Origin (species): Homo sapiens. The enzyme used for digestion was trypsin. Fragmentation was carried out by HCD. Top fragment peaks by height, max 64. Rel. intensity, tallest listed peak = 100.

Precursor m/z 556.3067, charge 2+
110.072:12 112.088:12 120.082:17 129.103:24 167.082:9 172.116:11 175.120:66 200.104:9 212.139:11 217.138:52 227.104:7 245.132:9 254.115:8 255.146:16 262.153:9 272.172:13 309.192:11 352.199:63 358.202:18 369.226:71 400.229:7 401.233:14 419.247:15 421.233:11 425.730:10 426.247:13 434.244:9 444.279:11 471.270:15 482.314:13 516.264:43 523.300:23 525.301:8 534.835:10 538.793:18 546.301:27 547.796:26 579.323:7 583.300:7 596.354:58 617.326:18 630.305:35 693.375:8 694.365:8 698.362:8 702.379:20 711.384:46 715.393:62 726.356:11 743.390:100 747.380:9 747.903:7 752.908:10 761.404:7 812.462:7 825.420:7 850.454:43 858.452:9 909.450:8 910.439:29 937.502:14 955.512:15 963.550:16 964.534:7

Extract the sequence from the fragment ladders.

Precursor: m/z 556.3067; charge: 2+; neutral mass: 1110.599 Da.

y ladder from the C-terminus, baseline water + proton = 19.018:
y1 175.120: +156.102 = R
y2 272.172: +97.052 = P
y3 369.226: +97.054 = P
y4 482.314: +113.088 = L/I
y5 596.354: +114.040 = N
y6 711.384: +115.030 = D
MH+ - last y ion: 400.22 = a gap (residues unknown)

b series, reading in from the N-terminus, initial value a proton (1.007):
b2 245.132: +244.125 = possibly F + P, or L/I + M (order not shown)
b3 401.233: +156.101 = R
b4 516.264: +115.031 = D
b5 630.305: +114.041 = N
b6 743.390: +113.085 = L/I
b8 937.502: +194.112 = a mass that would fit P + P
Remaining mass between the last b ion and MH+ - H2O: 156.09 = R

The steps fix {244.125}RDNLPPR, where a mass stands for residues that they leave open. L is written for L/I.

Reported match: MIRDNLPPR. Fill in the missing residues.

244.125 = MI (calculated 244.125)
Whole peptide: calculated 1110.597 Da, measured 1110.599.

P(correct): 0.99
Interpreted peaks: b6 at 743.39, y3 at 369.23, y1 at 175.12, y3-NH3 at 352.20, a6 at 715.39, y5 at 596.35, a2 at 217.14, y6 at 711.38, y7-NH3 at 850.45, b4 at 516.26, b5 at 630.31, prec-NH3^2 at 547.80, y8-NH3 at 963.55, y2-NH3 at 255.15, b3 at 401.23, b8 at 937.50, y4 at 482.31, y2 at 272.17, immonium R-NH3 at 112.09, b6-NH3 at 726.36, y7-NH3^2 at 425.73, b2 at 245.13, y7^2 at 434.24, y6-NH3 at 694.37, y6-H2O at 693.38, y5-NH3 at 579.32